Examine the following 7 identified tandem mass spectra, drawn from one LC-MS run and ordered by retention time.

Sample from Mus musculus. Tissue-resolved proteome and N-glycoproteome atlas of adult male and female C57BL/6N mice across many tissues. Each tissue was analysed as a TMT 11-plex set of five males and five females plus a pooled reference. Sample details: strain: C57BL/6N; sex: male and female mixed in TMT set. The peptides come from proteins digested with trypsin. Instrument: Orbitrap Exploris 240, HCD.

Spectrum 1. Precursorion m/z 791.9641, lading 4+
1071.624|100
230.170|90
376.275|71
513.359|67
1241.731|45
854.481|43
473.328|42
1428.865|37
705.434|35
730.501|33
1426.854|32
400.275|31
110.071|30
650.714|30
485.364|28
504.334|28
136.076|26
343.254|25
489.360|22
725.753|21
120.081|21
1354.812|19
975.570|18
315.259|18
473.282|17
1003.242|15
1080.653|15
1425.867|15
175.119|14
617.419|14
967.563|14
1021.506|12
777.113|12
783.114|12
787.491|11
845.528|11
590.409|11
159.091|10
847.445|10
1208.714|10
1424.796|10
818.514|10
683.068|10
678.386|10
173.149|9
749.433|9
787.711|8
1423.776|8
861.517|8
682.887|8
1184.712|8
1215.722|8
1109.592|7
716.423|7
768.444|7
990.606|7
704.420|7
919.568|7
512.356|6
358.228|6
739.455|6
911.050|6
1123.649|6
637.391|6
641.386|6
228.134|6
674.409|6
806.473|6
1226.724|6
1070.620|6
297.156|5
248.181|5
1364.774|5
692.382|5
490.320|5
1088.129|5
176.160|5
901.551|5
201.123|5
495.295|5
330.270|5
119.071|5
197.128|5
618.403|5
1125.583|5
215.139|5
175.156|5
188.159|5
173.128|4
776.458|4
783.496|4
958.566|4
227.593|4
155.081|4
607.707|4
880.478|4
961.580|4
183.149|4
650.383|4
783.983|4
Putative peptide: [+229.1629]-EK[+229.1629]LC[+57.0215]FLDK[+229.1629]VEPQATISEIK[+229.1629] - high
Calculated mass: 3163.8338 Da
Fragment assignments: 376.28 is y1; 489.36 is y2; 618.40 is y3; 705.43 is y4; 818.51 is y5; 919.57 is y6; 990.61 is y7; 1215.72 is y9; 958.57 is y13^2+; 495.30 is b4^2+; 1364.77 is b7; 682.89 is b7^2+; 861.52 is b8^2+; 911.05 is b9^2+; 607.71 is b9^3+; 975.57 is b10^2+; 650.71 is b10^3+; 683.07 is b11^3+; 1088.13 is b12^2+; 725.75 is b12^3+; 1123.65 is b13^2+; 749.43 is b13^3+; 783.11 is b14^3+; 901.55 is y6-H2O; 787.71 is precursor-NH3^4+; 297.16 is int(PQA); 120.08 is Imm-F; 230.17 is intact tag

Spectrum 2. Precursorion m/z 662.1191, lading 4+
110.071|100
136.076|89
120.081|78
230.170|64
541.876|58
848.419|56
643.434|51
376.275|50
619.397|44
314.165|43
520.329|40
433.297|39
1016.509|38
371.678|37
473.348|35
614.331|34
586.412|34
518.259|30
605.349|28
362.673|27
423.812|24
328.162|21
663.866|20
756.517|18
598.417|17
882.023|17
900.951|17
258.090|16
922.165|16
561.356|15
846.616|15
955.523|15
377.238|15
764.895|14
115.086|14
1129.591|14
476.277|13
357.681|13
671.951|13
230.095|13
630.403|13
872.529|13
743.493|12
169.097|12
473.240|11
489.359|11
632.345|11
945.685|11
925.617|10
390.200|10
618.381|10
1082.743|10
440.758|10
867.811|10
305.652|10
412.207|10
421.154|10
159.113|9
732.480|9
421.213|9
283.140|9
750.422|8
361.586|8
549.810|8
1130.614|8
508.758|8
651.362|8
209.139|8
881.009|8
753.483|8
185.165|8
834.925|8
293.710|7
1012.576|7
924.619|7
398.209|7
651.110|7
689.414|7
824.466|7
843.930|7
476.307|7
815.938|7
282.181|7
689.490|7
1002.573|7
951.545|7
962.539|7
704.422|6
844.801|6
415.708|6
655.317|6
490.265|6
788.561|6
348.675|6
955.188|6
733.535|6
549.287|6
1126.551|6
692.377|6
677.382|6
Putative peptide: [+229.1629]-LLEASHAFEVSDTGNLIVSGK[+229.1629] - high
Calculated mass: 2644.4478 Da
Fragment assignments: 376.28 is y1; 433.30 is y2; 520.33 is y3; 619.40 is y4; 732.48 is y5; 440.76 is b6^2+; 951.55 is b7; 476.28 is b7^2+; 549.81 is b8^2+; 614.33 is b9^2+; 663.87 is b10^2+; 764.90 is b12^2+; 843.93 is b14^2+; 900.95 is b15^2+; 651.36 is y11-H2O^2+; 834.93 is b14-H2O^2+; 110.07 is Imm-H; 120.08 is Imm-F; 230.17 is intact tag

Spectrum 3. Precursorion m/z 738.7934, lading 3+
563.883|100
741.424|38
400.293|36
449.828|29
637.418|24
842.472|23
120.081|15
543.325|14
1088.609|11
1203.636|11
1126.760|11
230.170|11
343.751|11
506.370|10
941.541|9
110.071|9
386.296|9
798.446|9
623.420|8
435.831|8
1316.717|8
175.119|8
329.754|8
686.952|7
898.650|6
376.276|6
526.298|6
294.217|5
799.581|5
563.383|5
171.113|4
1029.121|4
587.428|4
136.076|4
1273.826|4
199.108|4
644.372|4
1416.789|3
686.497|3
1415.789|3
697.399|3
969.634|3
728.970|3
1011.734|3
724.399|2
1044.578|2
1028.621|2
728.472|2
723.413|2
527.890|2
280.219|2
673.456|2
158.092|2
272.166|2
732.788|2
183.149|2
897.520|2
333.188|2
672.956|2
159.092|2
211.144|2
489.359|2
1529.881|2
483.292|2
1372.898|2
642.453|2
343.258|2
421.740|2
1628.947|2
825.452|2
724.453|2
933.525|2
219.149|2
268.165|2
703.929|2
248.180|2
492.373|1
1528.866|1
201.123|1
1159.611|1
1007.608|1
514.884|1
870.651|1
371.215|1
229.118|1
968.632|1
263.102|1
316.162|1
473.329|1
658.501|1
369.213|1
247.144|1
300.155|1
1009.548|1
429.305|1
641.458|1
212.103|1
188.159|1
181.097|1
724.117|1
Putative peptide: [+229.1629]-K[+229.1629]VLVLDFVTPTPLGTR - high
Calculated mass: 2213.3553 Da
Fragment assignments: 175.12 is y1; 333.19 is y3; 543.33 is y5; 272.17 is y5^2+; 644.37 is y6; 741.42 is y7; 371.22 is y7^2+; 842.47 is y8; 421.74 is y8^2+; 941.54 is y9; 1088.61 is y10; 1203.64 is y11; 1316.72 is y12; 1415.79 is y13; 1528.87 is y14; 587.43 is b1; 294.22 is b1^2+; 686.50 is b2; 343.75 is b2^2+; 799.58 is b3; 400.29 is b3^2+; 898.65 is b4; 449.83 is b4^2+; 1011.73 is b5; 506.37 is b5^2+; 1126.76 is b6; 563.88 is b6^2+; 1273.83 is b7; 637.42 is b7^2+; 1372.90 is b8; 686.95 is b8^2+; 158.09 is y1-NH3; 316.16 is y3-NH3; 526.30 is y5-NH3; 723.41 is y7-H2O; 724.40 is y7-NH3; 825.45 is y8-NH3; 728.47 is b9-H2O^2+; 658.50 is a2; 870.65 is a4; 732.79 is precursor-H2O^3+; 171.11 is int(LG); 181.10 is int(TP-H2O); 183.15 is int(PL-CO); 199.11 is int(TP); 201.12 is int(VT); 211.14 is int(PL); 219.15 is int(FV-CO); 229.12 is int(LD); 247.14 is int(FV); 263.10 is int(DF); 268.17 is int(PLG); 300.16 is int(TPT); 369.21 is int(TPLG); 120.08 is Imm-F; 230.17 is intact tag; 728.97 is b9-H2O^2+ isotope; 1416.79 is y13 isotope; 1529.88 is y14 isotope

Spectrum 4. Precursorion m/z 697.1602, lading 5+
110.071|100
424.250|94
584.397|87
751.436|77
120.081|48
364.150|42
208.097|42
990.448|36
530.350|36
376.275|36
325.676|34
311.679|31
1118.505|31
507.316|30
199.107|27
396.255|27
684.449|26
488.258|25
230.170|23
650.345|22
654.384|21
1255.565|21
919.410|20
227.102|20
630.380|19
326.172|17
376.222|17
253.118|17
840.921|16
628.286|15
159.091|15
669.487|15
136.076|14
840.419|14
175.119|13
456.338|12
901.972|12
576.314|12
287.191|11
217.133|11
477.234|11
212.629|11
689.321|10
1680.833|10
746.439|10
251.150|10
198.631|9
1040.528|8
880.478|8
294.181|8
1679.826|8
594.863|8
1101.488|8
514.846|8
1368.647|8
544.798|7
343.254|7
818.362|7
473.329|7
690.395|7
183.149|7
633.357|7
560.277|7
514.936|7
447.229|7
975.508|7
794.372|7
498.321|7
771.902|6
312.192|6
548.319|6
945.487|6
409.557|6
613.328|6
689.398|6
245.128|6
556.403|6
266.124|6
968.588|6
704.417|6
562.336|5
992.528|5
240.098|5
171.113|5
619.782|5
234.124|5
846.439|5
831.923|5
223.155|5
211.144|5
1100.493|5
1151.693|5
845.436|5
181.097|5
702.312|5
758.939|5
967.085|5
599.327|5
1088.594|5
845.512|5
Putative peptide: [+229.1629]-GHPEPLDLHLGM[+15.9949]FLPTLLHQATEEQQER - high
Calculated mass: 3480.7663 Da
Fragment assignments: 175.12 is y1; 560.28 is y4; 689.32 is y5; 818.36 is y6; 919.41 is y7; 990.45 is y8; 1118.51 is y9; 1255.57 is y10; 628.29 is y10^2+; 1368.65 is y11; 1679.83 is y14; 840.42 is y14^2+; 287.19 is b1; 424.25 is b2; 212.63 is b2^2+; 650.35 is b4; 325.68 is b4^2+; 975.51 is b7; 488.26 is b7^2+; 1088.59 is b8; 544.80 is b8^2+; 613.33 is b9^2+; 771.90 is b12^2+; 514.94 is b12^3+; 845.44 is b13^2+; 901.97 is b14^2+; 1100.49 is y9-H2O; 1101.49 is y9-NH3; 396.26 is a2; 171.11 is int(LG); 181.10 is int(PT-H2O); 183.15 is int(PL-CO); 199.11 is int(PT); 211.14 is int(PL); 223.16 is int(LH-CO); 227.10 is int(PE); 251.15 is int(LH); 266.12 is int(HQ); 294.18 is int(LPT-H2O); 312.19 is int(LPT); 326.17 is int(PLD); 562.34 is int(PTLLH); 576.31 is int(PLDLH); 689.40 is int(PLDLHL); 690.40 is int(PTLLHQ); 110.07 is Imm-H; 120.08 is Imm-F; 230.17 is intact tag; 840.92 is y14^2+ isotope; 1680.83 is y14 isotope

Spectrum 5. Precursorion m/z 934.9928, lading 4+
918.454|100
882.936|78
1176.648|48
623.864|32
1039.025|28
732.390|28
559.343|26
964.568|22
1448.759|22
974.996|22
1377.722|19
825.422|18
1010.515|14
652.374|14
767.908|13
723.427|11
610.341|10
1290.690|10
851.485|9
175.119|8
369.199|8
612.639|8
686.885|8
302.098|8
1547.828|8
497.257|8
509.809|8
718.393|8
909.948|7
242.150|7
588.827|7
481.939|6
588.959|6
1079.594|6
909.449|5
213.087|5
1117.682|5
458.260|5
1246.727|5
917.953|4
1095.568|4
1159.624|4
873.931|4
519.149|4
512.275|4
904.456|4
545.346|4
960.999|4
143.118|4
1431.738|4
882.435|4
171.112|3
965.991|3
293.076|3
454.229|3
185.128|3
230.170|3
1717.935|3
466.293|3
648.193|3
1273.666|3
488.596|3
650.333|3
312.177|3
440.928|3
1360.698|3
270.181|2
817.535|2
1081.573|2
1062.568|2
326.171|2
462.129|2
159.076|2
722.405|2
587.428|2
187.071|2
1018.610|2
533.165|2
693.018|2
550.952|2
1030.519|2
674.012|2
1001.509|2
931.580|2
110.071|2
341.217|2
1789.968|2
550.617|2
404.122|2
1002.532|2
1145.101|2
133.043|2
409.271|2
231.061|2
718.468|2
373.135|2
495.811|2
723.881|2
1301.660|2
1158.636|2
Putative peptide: [+229.1629]-K[+229.1629]MVNSVEGC[+57.0215]ADDALAGLVASNPDLQLLQGHR - high
Calculated mass: 3735.9442 Da
Fragment assignments: 175.12 is y1; 312.18 is y2; 369.20 is y3; 497.26 is y4; 610.34 is y5; 723.43 is y6; 851.49 is y7; 964.57 is y8; 1079.59 is y9; 1176.65 is y10; 588.83 is y10^2+; 1290.69 is y11; 1377.72 is y12; 1448.76 is y13; 1547.83 is y14; 1717.94 is y16; 587.43 is b1; 718.47 is b2; 817.54 is b3; 409.27 is b3^2+; 931.58 is b4; 466.29 is b4^2+; 1018.61 is b5; 509.81 is b5^2+; 1117.68 is b6; 559.34 is b6^2+; 1246.73 is b7; 623.86 is b7^2+; 652.37 is b8^2+; 732.39 is b9^2+; 767.91 is b10^2+; 825.42 is b11^2+; 882.94 is b12^2+; 918.45 is b13^2+; 975.00 is b14^2+; 1010.52 is b15^2+; 1039.03 is b16^2+; 1095.57 is b17^2+; 1145.10 is b18^2+; 1062.57 is y9-NH3; 1158.64 is y10-H2O; 1159.62 is y10-NH3; 1273.67 is y11-NH3; 1360.70 is y12-NH3; 1431.74 is y13-NH3; 723.88 is b9-NH3^2+; 873.93 is b12-H2O^2+; 909.45 is b13-H2O^2+; 909.95 is b13-NH3^2+; 965.99 is b14-H2O^2+; 1001.51 is b15-H2O^2+; 1030.52 is b16-NH3^2+; 143.12 is int(GL-CO); 159.08 is int(AS); 171.11 is int(GL); 185.13 is int(AL); 187.07 is int(EG); 213.09 is int(PD); 231.06 is int(DD); 242.15 is int(LQ); 270.18 is int(GLV); 302.10 is int(ADD); 326.17 is int(PDL); 341.22 is int(AGLV); 373.14 is int(ADDA); 404.12 is int(GC[+57.0215]AD); 454.23 is int(PDLQ); 462.13 is int(C[+57.0215]ADD); 110.07 is Imm-H; 133.04 is Imm-C(cam); 230.17 is intact tag

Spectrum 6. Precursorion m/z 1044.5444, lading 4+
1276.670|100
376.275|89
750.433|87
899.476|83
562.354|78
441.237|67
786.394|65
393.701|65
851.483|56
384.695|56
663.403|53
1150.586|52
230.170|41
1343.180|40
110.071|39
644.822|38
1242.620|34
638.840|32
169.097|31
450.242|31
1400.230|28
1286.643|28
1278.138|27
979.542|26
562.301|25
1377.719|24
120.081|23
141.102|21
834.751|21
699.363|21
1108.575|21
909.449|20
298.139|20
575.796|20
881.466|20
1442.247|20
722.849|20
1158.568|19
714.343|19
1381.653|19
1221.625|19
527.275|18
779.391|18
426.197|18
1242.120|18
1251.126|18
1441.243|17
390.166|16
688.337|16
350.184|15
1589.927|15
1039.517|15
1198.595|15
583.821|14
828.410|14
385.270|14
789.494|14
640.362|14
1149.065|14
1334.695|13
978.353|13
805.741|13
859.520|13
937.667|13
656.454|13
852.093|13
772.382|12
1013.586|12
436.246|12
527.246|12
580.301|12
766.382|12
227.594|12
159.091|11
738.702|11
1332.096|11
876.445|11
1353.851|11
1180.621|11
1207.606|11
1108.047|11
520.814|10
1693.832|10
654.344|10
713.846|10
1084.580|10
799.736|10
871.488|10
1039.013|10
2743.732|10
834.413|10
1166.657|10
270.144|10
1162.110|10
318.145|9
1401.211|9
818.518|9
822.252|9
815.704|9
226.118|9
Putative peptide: [+229.1629]-GSTSHSLPYESSISTALEHTVSALLTPAEQTSTWK[+229.1629] - high
Calculated mass: 4174.1476 Da
Fragment assignments: 376.28 is y1; 562.35 is y2; 663.40 is y3; 750.43 is y4; 851.48 is y5; 979.54 is y6; 1108.58 is y7; 1276.67 is y9; 638.84 is y9^2+; 1377.72 is y10; 562.30 is b4; 699.36 is b5; 350.18 is b5^2+; 786.39 is b6; 393.70 is b6^2+; 899.48 is b7; 450.24 is b7^2+; 580.30 is b9^2+; 644.82 is b10^2+; 688.34 is b11^2+; 1039.01 is b18^2+; 738.70 is b19^3+; 772.38 is b20^3+; 1207.61 is b21^2+; 1251.13 is b22^2+; 834.41 is b22^3+; 1286.64 is b23^2+; 1343.18 is b24^2+; 384.70 is b6-H2O^2+; 441.24 is b7-H2O^2+; 722.85 is b12-H2O^2+; 779.39 is b13-H2O^2+; 1149.07 is b20-H2O^2+; 1198.60 is b21-H2O^2+; 1242.12 is b22-H2O^2+; 1441.24 is b26-H2O^2+; 871.49 is a7; 141.10 is int(PA-CO); 169.10 is int(PA); 270.14 is int(TPA); 298.14 is int(PAE); 390.17 is int(PYE); 426.20 is int(PAEQ); 527.25 is int(PAEQT); 110.07 is Imm-H; 159.09 is Imm-W; 230.17 is intact tag; 834.75 is b22^3+ isotope; 1039.52 is b18^2+ isotope; 1242.62 is b22-H2O^2+ isotope

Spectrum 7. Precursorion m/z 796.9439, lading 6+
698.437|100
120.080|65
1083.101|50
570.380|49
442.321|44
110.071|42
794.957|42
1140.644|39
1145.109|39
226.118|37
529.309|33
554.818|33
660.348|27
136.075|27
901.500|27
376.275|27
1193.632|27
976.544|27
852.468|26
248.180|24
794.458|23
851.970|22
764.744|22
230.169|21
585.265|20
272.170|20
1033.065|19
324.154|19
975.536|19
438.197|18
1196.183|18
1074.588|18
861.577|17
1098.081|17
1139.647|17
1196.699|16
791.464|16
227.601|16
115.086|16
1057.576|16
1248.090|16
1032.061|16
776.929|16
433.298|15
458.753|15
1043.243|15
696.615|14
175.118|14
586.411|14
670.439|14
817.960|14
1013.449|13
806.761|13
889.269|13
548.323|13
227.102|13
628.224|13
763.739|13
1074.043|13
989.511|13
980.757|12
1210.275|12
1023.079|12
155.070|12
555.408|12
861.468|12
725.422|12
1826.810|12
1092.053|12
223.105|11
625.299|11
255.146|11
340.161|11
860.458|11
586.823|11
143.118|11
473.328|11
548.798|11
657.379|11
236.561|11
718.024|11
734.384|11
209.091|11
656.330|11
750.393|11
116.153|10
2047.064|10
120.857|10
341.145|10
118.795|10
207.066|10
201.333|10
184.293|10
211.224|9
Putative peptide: [+229.1629]-LVQQPQNASTFINRPALGILPPENFVDK[+229.1629]LQESLMSVAPR - fairly high
Calculated mass: 4775.6202 Da
Fragment assignments: 175.12 is y1; 272.17 is y2; 529.31 is y5; 660.35 is y6; 860.46 is y8; 989.51 is y9; 794.46 is y12^2+; 851.97 is y13^2+; 901.50 is y14^2+; 1032.06 is y16^2+; 1145.11 is y18^2+; 763.74 is y18^3+; 1193.63 is y19^2+; 442.32 is b2; 570.38 is b3; 698.44 is b4; 1083.10 is b18^2+; 1139.65 is b19^2+; 1196.18 is b20^2+; 255.15 is y2-NH3; 1074.59 is b18-NH3^2+; 670.44 is a4; 324.15 is int(PPE); 340.16 is int(PQN); 341.15 is int(PEN); 438.20 is int(PPEN); 585.27 is int(PPENF); 120.08 is Imm-F; 230.17 is intact tag; 794.96 is y12^2+ isotope; 852.47 is y13^2+ isotope; 861.47 is y8 isotope